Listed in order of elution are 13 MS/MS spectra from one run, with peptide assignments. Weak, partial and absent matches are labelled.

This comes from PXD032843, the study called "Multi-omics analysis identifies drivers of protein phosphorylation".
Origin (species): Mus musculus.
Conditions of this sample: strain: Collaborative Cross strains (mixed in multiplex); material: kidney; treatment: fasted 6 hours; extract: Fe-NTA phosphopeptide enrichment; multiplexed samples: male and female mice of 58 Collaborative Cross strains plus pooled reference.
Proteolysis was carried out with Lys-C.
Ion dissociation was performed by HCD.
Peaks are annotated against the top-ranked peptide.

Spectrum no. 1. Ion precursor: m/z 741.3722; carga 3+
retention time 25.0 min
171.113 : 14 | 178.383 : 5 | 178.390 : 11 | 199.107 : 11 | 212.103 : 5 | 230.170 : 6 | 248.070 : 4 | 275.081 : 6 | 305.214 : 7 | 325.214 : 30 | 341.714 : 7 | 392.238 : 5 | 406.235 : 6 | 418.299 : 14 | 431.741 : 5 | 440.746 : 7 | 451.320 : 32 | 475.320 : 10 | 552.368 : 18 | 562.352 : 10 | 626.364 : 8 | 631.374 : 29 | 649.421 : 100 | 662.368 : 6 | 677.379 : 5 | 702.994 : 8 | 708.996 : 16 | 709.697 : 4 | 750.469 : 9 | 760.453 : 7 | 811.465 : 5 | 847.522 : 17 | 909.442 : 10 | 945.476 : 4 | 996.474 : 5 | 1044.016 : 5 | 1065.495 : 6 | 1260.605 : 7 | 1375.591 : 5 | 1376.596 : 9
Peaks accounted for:
internal PT-CO	171.113
internal PT	199.107
internal NP	212.103
internal SC[+57.0215]	248.070
internal C[+57.0215]N	275.081
cleaved tag	305.214
y3^2	325.214
b1	418.299
y1	451.320
b2	475.320
y2	552.368
b3	562.352
b4-H3PO4	631.374
y3	649.421
y4	750.469
y5	847.522
b6-H2O	909.442
b7-H2O	996.474
b10	1375.591
Best candidate: [+304.2071]-LGSS[+79.9663]PTSSC[+57.0215]NPTPTK[+304.2071]
Est. probability: 95%
Intensity explained: 70%
Organism: Mus musculus

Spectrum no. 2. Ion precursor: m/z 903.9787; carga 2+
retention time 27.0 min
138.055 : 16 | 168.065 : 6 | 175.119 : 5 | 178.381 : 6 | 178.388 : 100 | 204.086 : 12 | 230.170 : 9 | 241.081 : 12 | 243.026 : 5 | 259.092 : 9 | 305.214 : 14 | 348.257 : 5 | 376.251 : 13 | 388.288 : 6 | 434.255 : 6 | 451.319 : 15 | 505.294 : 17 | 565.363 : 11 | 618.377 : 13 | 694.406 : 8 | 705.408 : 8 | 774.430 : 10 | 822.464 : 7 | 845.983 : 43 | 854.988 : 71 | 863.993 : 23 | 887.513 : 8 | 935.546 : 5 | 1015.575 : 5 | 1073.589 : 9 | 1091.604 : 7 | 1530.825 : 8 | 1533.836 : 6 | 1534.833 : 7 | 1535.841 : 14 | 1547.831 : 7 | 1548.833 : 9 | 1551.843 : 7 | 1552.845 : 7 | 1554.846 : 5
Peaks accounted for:
cleaved tag	305.214
a1	348.257
b1	376.251
y1	451.319
b2	505.294
y2	565.363
b3	618.377
y3	694.406
b4	705.408
b5-H3PO4	774.430
y4	822.464
precursor-H3PO4^2	854.988
b6-H3PO4	887.513
y5	935.546
b7-H3PO4	1015.575
y7-H3PO4	1091.604
Best candidate: [+304.2071]-AEISS[+79.9663]IQENK[+304.2071]
Est. probability: 95%
Intensity explained: 39%
Organism: Mus musculus

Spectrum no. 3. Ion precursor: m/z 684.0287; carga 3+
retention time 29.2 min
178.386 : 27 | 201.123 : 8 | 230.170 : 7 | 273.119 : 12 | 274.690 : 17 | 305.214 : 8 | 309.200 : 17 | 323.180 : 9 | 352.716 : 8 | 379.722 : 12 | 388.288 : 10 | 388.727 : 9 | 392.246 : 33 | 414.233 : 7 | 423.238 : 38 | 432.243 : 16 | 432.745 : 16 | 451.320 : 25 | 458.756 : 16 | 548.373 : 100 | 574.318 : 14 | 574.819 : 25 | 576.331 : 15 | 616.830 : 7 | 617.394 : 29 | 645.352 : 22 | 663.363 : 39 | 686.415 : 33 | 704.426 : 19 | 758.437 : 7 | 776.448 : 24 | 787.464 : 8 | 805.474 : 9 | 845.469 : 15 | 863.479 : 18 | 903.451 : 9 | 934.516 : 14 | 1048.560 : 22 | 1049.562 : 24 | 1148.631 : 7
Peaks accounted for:
internal SL	201.123
internal SAN	273.119
y2^2	274.690
cleaved tag	305.214
y3-H3PO4^2	309.200
y4-H3PO4^2	352.716
b1	392.246
y1	451.320
y2	548.373
b3	576.331
y3-H3PO4	617.394
b4-H2O	645.352
b4	663.363
y4-H3PO4	704.426
b5-H2O	758.437
b5	776.448
y5-H3PO4	805.474
b6-H2O	845.469
b6	863.479
y5	903.451
b7	934.516
b8	1048.560
b8 M+1	1049.562
Best candidate: [+304.2071]-SPSSLSANVTSS[+79.9663]PK[+304.2071]
Est. probability: 98%
Intensity explained: 65%
Organism: Mus musculus

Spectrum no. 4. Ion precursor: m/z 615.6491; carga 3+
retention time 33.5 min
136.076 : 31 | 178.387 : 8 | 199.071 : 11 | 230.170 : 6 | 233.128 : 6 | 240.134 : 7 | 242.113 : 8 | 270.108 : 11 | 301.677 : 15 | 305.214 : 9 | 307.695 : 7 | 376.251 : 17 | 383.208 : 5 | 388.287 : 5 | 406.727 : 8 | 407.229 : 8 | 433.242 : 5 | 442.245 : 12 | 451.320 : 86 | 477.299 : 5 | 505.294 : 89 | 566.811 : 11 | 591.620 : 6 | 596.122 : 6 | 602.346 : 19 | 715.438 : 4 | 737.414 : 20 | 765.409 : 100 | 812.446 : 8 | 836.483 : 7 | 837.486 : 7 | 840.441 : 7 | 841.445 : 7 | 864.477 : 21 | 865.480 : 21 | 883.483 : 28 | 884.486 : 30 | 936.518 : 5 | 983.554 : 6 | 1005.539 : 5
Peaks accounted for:
immonium Y	136.076
cleaved tag	305.214
y2^2	307.695
b1	376.251
y4-H3PO4^2	406.727
y4-H3PO4^2 M+1	407.229
y5-H3PO4^2	442.245
y1	451.320
a2	477.299
b2	505.294
b3	602.346
a4	737.414
b4	765.409
y4-H3PO4	812.446
a5	836.483
a5 M+1	837.486
b5	864.477
b5 M+1	865.480
y5-H3PO4	883.483
y5-H3PO4 M+1	884.486
Best candidate: [+304.2071]-AEPYVAS[+79.9663]EYK[+304.2071]
Est. probability: 99%
Intensity explained: 79%
Organism: Mus musculus

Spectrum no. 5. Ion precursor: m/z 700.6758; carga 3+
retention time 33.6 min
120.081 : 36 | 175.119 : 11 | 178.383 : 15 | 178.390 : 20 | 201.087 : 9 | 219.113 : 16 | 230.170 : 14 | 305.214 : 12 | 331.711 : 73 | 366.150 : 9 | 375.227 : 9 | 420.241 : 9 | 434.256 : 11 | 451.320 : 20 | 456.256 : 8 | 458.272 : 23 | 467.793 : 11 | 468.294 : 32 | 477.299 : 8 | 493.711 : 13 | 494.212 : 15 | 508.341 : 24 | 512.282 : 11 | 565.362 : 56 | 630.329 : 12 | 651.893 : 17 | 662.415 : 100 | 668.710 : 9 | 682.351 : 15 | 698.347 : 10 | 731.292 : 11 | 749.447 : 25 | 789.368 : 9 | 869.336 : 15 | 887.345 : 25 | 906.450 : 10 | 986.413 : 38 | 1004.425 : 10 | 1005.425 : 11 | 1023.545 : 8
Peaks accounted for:
immonium F	120.081
internal AE	201.087
internal FA	219.113
cleaved tag	305.214
y4^2	331.711
y5^2	375.227
b1	420.241
y1	451.320
y2	508.341
y3	565.362
y4	662.415
b4	731.292
y5	749.447
b6-H2O	887.345
b7-H3PO4	906.450
b7-H2O	986.413
b7	1004.425
b7 M+1	1005.425
Best candidate: [+304.2071]-DS[+79.9663]GSSSVFAESPGGK[+304.2071]
Est. probability: 60%
Alternative assignments: [+304.2071]-DSGS[+79.9663]SSVFAESPGGK[+304.2071] (prob. 35%)
These differ only in where the modification sits.
Organism: Mus musculus

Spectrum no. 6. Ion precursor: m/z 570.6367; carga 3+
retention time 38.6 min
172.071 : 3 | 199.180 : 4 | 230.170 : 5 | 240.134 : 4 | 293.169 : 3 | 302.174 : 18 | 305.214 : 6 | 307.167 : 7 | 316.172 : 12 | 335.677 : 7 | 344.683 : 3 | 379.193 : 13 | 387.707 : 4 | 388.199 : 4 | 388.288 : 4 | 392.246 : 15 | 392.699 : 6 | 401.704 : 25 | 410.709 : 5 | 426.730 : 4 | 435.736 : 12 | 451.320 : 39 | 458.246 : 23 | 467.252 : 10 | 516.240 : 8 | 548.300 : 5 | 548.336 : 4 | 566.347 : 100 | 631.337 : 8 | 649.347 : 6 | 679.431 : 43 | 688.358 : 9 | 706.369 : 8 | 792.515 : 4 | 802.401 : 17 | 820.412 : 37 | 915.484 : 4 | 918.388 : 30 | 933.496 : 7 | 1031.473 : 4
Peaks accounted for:
internal GN	172.071
cleaved tag	305.214
b1	392.246
y1	451.320
b3-H3PO4	548.300
y2-H2O	548.336
y2	566.347
b4-H3PO4	649.347
y3	679.431
b5-H3PO4	706.369
y4	792.515
b6-H3PO4	820.412
b6	918.388
b7-H3PO4	933.496
b7	1031.473
Best candidate: [+304.2071]-SSS[+79.9663]TGNLLDK[+304.2071]
Est. probability: 50%
Alternative assignments: [+304.2071]-SS[+79.9663]STGNLLDK[+304.2071] (prob. 35%); [+304.2071]-SSST[+79.9663]GNLLDK[+304.2071] (prob. 10%)
These differ only in where the modification sits.
Organism: Mus musculus

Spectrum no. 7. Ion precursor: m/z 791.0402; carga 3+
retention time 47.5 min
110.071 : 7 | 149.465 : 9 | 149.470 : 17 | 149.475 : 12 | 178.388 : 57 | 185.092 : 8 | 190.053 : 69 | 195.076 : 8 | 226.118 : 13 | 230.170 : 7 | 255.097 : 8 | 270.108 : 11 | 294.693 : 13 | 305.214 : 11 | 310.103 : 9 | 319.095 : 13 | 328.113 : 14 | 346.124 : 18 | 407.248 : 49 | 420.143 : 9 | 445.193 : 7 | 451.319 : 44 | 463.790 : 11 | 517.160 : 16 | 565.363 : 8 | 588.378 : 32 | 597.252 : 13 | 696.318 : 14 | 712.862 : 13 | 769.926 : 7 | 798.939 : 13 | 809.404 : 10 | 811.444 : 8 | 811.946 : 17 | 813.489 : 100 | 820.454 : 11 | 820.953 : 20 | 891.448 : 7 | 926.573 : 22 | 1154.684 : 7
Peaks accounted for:
immonium H	110.071
b1	190.053
internal PQ	226.118
b2-CH4SO	255.097
y2^2	294.693
cleaved tag	305.214
b2	319.095
internal ETD-H2O	328.113
internal ETD	346.124
y4^2	407.248
b3	420.143
internal ETDV	445.193
y1	451.319
y5^2	463.790
b4-H2O	517.160
y2	588.378
y11-H3PO4^2	769.926
y4	813.489
y12-H3PO4^2	820.454
y12-H3PO4^2 M+1	820.953
y5	926.573
y7	1154.684
Best candidate: [+42.0106]-M[+15.9949]ETDVTS[+79.9663]DTVEVLPQHK[+304.2071]
Est. probability: 70%
Alternative assignments: [+42.0106]-M[+15.9949]ETDVTSDT[+79.9663]VEVLPQHK[+304.2071] (prob. 25%); [+42.0106]-M[+15.9949]ETDVT[+79.9663]SDTVEVLPQHK[+304.2071] (prob. 5%)
These differ only in where the modification sits.
Organism: Mus musculus

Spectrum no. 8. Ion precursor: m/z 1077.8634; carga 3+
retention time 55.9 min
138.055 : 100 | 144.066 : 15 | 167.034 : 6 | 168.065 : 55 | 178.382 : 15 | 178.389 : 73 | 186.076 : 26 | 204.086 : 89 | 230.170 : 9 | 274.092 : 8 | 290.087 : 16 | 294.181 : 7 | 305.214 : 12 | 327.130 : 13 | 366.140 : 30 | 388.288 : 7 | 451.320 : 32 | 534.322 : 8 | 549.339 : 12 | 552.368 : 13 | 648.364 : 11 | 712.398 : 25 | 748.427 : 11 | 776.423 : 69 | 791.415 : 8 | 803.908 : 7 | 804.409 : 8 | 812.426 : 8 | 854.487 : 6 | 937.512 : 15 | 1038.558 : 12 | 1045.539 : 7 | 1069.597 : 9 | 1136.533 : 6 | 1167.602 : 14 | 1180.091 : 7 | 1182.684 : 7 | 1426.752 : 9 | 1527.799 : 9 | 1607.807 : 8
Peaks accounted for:
internal PPV	294.181
cleaved tag	305.214
internal PDN	327.130
y1	451.320
b2	534.322
y2	552.368
b3	648.364
y3	712.398
a4	748.427
b4	776.423
y12-H3PO4^2	803.908
y12-H3PO4^2 M+1	804.409
y6-H3PO4	937.512
y7-H3PO4	1038.558
b7	1069.597
y7	1136.533
y8-H3PO4	1167.602
b8	1182.684
b10	1426.752
b11	1527.799
Best candidate: [+304.2071]-TQNQPPVLEDTPDNIETGS[+79.9663]VC[+57.0215]TK[+304.2071]
Est. probability: 95%
Intensity explained: 37%
Organism: Mus musculus

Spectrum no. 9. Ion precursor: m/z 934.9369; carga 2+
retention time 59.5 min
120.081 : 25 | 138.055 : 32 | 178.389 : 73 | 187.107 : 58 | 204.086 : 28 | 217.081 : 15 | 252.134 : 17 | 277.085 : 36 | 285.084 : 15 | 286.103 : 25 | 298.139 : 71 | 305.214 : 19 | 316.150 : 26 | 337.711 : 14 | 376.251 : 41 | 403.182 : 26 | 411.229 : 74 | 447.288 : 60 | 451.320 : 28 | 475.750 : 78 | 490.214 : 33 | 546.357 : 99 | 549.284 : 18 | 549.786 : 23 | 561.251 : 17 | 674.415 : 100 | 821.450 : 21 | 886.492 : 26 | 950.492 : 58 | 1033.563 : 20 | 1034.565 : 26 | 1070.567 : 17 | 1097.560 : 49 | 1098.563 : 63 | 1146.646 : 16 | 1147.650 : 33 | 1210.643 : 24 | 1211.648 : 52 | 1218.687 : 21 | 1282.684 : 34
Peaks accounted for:
immonium F	120.081
y2-H3PO4	187.107
internal SE	217.081
internal M[+15.9949]E	277.085
y2	285.084
cleaved tag	305.214
y3-H3PO4	316.150
b1	376.251
y4-H3PO4	403.182
b2	447.288
y5-H3PO4	490.214
b3	546.357
y6-H3PO4	561.251
b4	674.415
b5	821.450
b6-CH4SO	886.492
b6	950.492
b7-CH4SO	1033.563
b7-CH4SO M+1	1034.565
b7	1097.560
b7 M+1	1098.563
b8-CH4SO	1146.646
b8	1210.643
Best candidate: [+304.2071]-AAVQM[+15.9949]EFLASSES[+79.9663]V
Est. probability: 90%
Intensity explained: 58%
Organism: Mus musculus

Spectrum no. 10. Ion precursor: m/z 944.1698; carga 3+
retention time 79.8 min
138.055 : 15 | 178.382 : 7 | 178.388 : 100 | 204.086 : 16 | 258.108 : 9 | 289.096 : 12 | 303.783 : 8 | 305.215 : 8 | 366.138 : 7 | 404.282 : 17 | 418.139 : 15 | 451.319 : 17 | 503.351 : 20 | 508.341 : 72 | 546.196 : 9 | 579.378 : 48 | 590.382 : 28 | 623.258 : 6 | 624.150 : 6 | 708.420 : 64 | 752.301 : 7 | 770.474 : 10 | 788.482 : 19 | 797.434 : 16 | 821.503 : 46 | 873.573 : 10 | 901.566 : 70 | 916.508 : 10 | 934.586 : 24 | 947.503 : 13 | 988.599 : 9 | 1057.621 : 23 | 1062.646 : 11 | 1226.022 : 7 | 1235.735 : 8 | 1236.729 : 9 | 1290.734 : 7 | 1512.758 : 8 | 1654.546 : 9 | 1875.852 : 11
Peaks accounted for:
internal QE	258.108
internal C[+57.0215]Q	289.096
cleaved tag	305.215
b1	404.282
internal C[+57.0215]QE	418.139
y1	451.319
b2	503.351
y2	508.341
internal C[+57.0215]QEQ	546.196
y3	579.378
b3	590.382
y4	708.420
b5-H2O	770.474
b5	788.482
y5	821.503
a6	873.573
b6	901.566
y6	934.586
b7	988.599
b8-H3PO4	1057.621
y7	1062.646
Best candidate: [+304.2071]-VVSPTISS[+79.9663]PVC[+57.0215]QEQLIEAGK[+304.2071]
Est. probability: 98%
Intensity explained: 66%
Organism: Mus musculus

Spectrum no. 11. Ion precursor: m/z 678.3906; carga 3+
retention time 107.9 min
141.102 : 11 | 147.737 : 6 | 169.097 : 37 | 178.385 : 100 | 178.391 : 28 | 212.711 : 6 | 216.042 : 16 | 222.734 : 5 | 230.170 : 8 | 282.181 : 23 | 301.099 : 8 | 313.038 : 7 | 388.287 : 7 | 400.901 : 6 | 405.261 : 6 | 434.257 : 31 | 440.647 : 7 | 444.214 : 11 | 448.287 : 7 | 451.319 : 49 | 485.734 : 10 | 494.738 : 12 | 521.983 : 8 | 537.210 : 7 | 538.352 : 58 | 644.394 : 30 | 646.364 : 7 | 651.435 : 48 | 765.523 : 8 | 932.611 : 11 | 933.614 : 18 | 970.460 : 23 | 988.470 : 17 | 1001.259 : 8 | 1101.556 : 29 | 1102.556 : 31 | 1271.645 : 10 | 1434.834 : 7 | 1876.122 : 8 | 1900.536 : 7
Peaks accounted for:
internal PA-CO	141.102
internal PA	169.097
immonium Y(ph)	216.042
internal LPA	282.181
b1	434.257
y1	451.319
y2	538.352
b3	644.394
y3	651.435
y6	932.611
b5-H2O	970.460
b5	988.470
b6	1101.556
b6 M+1	1102.556
Best candidate: [+304.2071]-EPIY[+79.9663]TLPAIISK[+304.2071]
Est. probability: 99%
Intensity explained: 56%
Organism: Mus musculus

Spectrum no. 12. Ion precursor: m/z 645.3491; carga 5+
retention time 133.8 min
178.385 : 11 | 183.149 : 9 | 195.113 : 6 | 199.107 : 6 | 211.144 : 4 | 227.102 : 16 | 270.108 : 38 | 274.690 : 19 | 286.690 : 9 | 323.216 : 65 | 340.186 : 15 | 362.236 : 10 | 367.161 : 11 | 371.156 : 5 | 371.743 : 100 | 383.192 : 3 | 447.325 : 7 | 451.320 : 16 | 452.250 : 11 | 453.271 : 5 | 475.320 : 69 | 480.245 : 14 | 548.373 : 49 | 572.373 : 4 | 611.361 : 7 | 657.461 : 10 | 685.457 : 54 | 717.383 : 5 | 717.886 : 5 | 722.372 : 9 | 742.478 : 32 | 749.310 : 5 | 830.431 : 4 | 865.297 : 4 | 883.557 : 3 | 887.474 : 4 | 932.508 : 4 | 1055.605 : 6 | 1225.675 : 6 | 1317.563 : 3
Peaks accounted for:
internal IP-CO	183.149
internal PP	195.113
internal PT	199.107
internal IP	211.144
internal PE	227.102
internal PGD	270.108
y2^2	274.690
y3^2	323.216
internal PEL	340.186
b1	362.236
internal PGDP	367.161
internal PTGD	371.156
y4^2	371.743
internal LPGD	383.192
a2	447.325
y1	451.320
internal PELL	453.271
b2	475.320
internal PGDPL	480.245
y2	548.373
b3	572.373
y9^2	611.361
a4	657.461
b4	685.457
y4	742.478
b6	883.557
b8	1055.605
b10-H3PO4	1225.675
Best candidate: [+304.2071]-GIPLPTGDTS[+79.9663]PEPELLPGDPLPPPK[+304.2071]
Est. probability: 85%
Alternative assignments: [+304.2071]-GIPLPTGDT[+79.9663]SPEPELLPGDPLPPPK[+304.2071] (prob. 15%)
These differ only in where the modification sits.
Intensity explained: 89%
Organism: Mus musculus

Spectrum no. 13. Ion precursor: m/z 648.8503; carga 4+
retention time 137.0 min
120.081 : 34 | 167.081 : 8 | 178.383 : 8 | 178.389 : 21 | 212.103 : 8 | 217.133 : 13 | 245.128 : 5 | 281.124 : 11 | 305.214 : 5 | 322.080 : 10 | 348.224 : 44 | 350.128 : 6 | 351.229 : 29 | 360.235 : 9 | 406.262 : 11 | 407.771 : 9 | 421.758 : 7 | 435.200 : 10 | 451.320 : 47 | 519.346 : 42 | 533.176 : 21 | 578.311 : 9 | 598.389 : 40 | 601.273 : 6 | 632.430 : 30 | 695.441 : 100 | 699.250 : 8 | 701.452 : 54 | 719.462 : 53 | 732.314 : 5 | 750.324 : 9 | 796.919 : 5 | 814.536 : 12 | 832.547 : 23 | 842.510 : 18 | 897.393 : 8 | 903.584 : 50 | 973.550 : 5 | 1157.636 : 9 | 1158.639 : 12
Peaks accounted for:
immonium F	120.081
internal PN	212.103
internal FP-CO	217.133
internal FP	245.128
cleaved tag	305.214
internal PGS[+79.9663]	322.080
y3^2	348.224
b1	406.262
y4^2	421.758
y1	451.320
b2	519.346
internal PGS[+79.9663]PN	533.176
y2	598.389
b3	632.430
y3	695.441
b4-H2O	701.452
b4	719.462
b5-H2O	814.536
b5	832.547
y4	842.510
b6	903.584
y5	973.550
y7	1157.636
y7 M+1	1158.639
Best candidate: [+304.2071]-TLISLAPGS[+79.9663]PNPSMFPFK[+304.2071]
Est. probability: 95%
Intensity explained: 80%
Organism: Mus musculus